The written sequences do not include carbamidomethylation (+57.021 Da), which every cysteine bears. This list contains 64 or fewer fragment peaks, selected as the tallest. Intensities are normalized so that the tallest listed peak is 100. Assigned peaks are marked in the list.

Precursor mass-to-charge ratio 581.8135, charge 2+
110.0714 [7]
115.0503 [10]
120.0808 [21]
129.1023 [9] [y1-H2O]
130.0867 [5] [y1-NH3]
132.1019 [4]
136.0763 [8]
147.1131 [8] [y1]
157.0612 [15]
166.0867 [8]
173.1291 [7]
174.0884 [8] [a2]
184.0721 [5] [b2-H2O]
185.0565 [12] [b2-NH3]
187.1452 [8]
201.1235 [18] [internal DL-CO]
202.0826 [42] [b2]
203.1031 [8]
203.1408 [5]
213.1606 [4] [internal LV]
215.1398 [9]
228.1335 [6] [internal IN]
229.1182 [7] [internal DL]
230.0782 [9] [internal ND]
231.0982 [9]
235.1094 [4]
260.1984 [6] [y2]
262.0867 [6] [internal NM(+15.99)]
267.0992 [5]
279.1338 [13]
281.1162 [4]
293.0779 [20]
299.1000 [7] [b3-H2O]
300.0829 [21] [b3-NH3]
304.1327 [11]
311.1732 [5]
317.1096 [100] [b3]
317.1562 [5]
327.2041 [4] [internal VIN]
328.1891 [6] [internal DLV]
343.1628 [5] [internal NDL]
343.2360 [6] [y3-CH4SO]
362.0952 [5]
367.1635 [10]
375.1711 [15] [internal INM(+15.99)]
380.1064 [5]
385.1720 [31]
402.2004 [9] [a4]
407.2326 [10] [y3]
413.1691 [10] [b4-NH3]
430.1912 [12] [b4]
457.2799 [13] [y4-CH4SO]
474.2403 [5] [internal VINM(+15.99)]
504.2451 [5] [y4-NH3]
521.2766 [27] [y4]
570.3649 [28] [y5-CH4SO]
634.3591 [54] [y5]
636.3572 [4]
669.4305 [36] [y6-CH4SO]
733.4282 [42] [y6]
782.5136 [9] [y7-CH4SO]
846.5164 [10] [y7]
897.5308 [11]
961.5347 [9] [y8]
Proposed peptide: SNDLVINM(+15.99)IK
Probability correct: 0.99
PTMs: oxidation on M8
Monoisotopic mass: 1161.6064 Da
Mass error: +5.2 ppm
Share of listed intensity explained: 70%
Bonds covered: 8 of 9
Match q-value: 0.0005
Observed mass: 1161.612 Da

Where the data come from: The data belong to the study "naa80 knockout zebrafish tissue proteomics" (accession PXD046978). The specimen is from Danio rerio. Sample details: material: gut; genotype: wild type. The protein sample was treated with trypsin for digestion. How were the spectra acquired? On Orbitrap Exploris 480, using HCD.